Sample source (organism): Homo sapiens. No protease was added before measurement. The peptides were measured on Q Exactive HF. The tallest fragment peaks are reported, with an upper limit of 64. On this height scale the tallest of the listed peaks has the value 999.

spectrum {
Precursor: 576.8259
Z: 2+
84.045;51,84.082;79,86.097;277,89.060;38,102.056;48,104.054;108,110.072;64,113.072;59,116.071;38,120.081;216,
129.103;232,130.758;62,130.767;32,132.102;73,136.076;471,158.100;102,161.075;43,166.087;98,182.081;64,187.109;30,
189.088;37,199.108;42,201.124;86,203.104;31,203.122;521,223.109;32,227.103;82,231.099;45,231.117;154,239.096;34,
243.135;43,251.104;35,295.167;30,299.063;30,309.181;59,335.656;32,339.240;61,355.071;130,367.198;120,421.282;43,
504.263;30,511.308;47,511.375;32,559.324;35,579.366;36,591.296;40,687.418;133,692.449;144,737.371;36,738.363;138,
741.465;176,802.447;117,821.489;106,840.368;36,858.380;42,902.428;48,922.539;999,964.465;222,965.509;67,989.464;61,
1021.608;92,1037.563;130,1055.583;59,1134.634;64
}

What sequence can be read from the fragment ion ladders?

Precursor m/z 576.8259, charge 2+, neutral mass 1151.637 Da.

In the y series, reading runs from the C-terminus and begins at water plus a proton (19.018):
y1 182.081: +163.063 = Y
y 579.366: +397.285 = a stretch of undetermined residues
y 692.449: +113.083 = L/I
y 821.489: +129.040 = E
y 922.539: +101.050 = T
y 1021.608: +99.069 = V
Delta (MH+ - last y): 131.04 = M

What the steps support is MVTEL<397.285>Y; they leave the rest open. Leu and Ile weigh the same, so both are written L.

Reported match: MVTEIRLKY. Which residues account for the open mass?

397.285 Da is RLK, whose residues add up to 397.280.
Calculated mass 1151.637 Da; observed 1151.637 Da.

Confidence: high
Peak labels:
E-H2O immonium	84.045
K-NH3 immonium	84.082
L/I immonium	86.097
E immonium	102.056
M immonium	104.054
Y immonium	136.076
y1+	182.081
internal VT	201.124
internal TE-CO	203.104
a2+	203.122
internal TE	231.099
b2+	231.117
internal EI	243.135
y8++	511.308
internal IRLK	511.375
y4+	579.366
y5+	692.449
y6+	821.489
y7+	922.539
y8+	1021.608